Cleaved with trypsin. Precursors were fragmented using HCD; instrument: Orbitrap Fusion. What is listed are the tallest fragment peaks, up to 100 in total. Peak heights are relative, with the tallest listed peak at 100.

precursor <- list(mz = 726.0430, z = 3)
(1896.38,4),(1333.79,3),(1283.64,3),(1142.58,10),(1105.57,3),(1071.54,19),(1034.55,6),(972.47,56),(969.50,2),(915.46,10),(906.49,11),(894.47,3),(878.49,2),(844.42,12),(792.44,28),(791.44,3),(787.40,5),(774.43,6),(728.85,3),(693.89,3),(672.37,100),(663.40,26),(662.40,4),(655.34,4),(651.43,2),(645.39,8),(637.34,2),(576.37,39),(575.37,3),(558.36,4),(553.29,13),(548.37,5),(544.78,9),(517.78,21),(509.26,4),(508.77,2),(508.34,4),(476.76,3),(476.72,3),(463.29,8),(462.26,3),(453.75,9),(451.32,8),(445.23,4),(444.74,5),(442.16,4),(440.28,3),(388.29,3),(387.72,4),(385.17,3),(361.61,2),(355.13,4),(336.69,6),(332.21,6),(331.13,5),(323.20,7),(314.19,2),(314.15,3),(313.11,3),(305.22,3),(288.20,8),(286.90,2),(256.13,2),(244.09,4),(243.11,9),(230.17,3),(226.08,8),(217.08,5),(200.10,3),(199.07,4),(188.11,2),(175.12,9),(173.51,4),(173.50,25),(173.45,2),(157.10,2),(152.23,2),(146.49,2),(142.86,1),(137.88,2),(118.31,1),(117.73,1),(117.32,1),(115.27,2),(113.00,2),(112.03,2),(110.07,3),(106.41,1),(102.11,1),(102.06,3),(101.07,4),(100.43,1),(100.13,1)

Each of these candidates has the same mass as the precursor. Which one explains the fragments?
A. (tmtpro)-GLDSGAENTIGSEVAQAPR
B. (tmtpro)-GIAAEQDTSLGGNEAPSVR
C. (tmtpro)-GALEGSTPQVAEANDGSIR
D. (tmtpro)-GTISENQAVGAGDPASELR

(tmtpro)-GTISENQAVGAGDPASELR, labeled D. Number of matched b and y ions: 1 for A, 1 for B, 2 for C and 17 for D.

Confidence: 0.99
Annotation: y6 (672.37), y10 (972.47), b3 (576.37), b5 (792.44), b4 (663.40), y11 (1071.54), y8 (844.42), b6 (906.49), y9 (915.46), y12 (1142.58), int(NQ) (243.11), y1 (175.12), b4-H2O (645.39), y2 (288.20), int(EN-H2O) (226.08), b2 (463.29), b5-H2O (774.43), y6^2 (336.69), b7 (1034.55), int(SE) (217.08), y7 (787.40), a3 (548.37), int(SEN) (331.13), int(SE-H2O) (199.07), y6-NH3 (655.34), b3-H2O (558.36), immonium Q (101.07), int(EN) (244.09), tag ion (305.22), immonium E (102.06), int(NQA) (314.15), int(QA) (200.10), b8 (1105.57), int(PASE) (385.17), int(SEN-H2O) (313.11), int(VG) (157.10), a6 (878.49), int(PAS) (256.13)